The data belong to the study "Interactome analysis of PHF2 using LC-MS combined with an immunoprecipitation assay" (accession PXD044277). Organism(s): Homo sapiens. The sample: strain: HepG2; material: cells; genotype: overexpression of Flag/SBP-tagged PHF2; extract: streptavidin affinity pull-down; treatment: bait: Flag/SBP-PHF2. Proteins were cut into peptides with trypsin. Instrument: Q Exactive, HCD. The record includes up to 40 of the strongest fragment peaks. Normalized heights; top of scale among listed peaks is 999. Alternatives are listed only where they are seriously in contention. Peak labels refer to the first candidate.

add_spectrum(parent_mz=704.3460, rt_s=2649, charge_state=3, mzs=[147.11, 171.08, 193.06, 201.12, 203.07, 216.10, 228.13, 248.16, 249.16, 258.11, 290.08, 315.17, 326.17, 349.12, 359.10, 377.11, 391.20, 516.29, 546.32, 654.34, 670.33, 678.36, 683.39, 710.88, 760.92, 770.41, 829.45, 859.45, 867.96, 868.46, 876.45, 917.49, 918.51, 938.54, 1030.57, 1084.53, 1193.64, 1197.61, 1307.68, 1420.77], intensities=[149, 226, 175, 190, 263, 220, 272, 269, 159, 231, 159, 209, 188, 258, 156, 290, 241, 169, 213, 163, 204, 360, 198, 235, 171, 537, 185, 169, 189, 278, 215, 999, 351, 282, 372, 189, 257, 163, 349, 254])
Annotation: nothing assigned
Interpretation: not identified